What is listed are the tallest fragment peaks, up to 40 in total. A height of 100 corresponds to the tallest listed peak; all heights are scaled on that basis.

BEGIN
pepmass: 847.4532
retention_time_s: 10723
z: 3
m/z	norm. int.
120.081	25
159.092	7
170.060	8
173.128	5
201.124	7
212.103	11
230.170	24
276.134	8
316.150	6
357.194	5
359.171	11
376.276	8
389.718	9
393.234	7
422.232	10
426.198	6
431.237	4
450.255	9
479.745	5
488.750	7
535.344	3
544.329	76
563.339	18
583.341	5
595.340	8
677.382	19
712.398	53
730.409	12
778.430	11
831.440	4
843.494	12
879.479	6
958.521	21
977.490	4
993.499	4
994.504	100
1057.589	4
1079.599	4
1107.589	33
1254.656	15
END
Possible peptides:
#1 [TMT6plex]-YGINTTDIFQTVDLWE[Dehydrated]GK[TMT6plex] (fairly confident, 90%)
PTMs: a TMT 6/10/11-plex tag on the N-terminus, dehydration on E16 and a TMT 6/10/11-plex tag on K18 | Theoretical neutral mass: 2539.3364 Da | Precursor error: +0.5 ppm | Bonds covered: 15 of 17 | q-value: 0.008 | Taxon: Homo sapiens | Order not fixed by the main ion series: Q10-T11, E16-G17
Peak identities: [(120.081, "immonium F"), (159.092, "immonium W"), (173.128, "internal TV-28"), (201.124, "internal TV"), (230.170, "tag ion"), (276.134, "internal FQ"), (316.150, "internal TVD"), (357.194, "y4-17(2+)"), (376.276, "y1"), (393.234, "b1"), (450.255, "b2"), (535.344, "a3"), (544.329, "y3"), (563.339, "b3"), (677.382, "b4"), (712.398, "y4-18"), (730.409, "y4"), (778.430, "b5"), (831.440, "y12(2+)"), (843.494, "y5"), (879.479, "b6"), (958.521, "y6"), (994.504, "b7"), (1057.589, "y7"), (1079.599, "a8"), (1107.589, "b8"), (1254.656, "b9")]

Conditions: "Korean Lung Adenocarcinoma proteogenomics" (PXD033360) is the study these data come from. The sample derives from Homo sapiens. Sample conditions: material: lung tissue; clinical group: never-smoker lung adenocarcinoma without EGFR or ALK alteration; extract: tryptic peptides, high-pH reversed-phase fraction, global proteome; fraction: 14. Digestion: trypsin. Note that the data were acquired on Q Exactive with HCD fragmentation.